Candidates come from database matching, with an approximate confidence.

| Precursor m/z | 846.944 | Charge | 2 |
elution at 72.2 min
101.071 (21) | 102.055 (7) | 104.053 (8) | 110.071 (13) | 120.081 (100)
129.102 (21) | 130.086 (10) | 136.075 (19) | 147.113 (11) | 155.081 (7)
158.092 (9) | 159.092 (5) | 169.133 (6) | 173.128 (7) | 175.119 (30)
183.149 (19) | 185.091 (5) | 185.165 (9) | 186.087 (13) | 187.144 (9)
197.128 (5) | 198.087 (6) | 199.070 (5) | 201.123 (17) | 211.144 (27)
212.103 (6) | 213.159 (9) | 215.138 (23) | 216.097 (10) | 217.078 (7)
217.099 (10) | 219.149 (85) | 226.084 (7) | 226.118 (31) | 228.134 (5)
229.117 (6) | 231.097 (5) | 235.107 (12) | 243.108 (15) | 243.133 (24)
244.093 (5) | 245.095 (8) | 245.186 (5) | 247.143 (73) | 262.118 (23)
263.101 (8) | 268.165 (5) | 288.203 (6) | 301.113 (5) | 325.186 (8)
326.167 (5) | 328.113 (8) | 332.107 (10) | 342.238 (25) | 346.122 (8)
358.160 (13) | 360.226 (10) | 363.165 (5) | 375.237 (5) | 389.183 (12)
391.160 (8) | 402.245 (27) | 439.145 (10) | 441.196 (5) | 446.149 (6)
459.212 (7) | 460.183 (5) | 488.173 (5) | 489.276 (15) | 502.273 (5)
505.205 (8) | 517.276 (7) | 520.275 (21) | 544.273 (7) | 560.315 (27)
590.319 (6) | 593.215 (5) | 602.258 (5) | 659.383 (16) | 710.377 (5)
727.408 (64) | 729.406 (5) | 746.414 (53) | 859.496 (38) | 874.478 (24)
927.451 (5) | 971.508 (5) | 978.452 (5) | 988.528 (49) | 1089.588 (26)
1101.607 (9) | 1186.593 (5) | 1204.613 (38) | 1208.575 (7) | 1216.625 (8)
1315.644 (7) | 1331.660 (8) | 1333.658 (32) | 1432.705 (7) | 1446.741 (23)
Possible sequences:
- FVLEDTELSVANSLR: 99%
Mods: none | Chemical formula: C74H121N19O26 | Explained intensity: 49% | Cleavages seen: 11 of 14 | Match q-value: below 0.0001 | Protein match: DNA-directed RNA polymerase II subunit RPB3 (Polr2C, O97183) | Residues: 21-35 | Species: Drosophila melanogaster | Precursor neutral mass: 1691.873 Da | Order not shown by the fragments: F1-V2, E4-D5, T6-E7
Labelled peaks: y1 (175.119), y2 (288.203), y3 (375.237), y5 (560.315), y6 (659.383), y7 (746.414), y8 (859.496), y10 (1089.588), y12 (1333.658), y13 (1446.741), b2 (247.143), b3 (360.226), b11 (1204.613), y1-NH3 (158.092), y9-NH3 (971.508), y12-H2O (1315.644), b11-H2O (1186.593), a2 (219.149), int. LS-CO (173.128), int. VL-CO (185.165), int. AN (186.087), int. LS (201.123), int. VL (213.159), int. LE-CO (215.138), int. TE (231.097), int. LE (243.133), int. EDT-H2O (328.113), int. EDT (346.122), int. LED (358.160), int. LEDT (459.212), immonium E (102.055), immonium F (120.081)

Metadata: The biological material was derived from Drosophila melanogaster. Digestion protease: trypsin. Data were collected with HCD fragmentation on Q Exactive.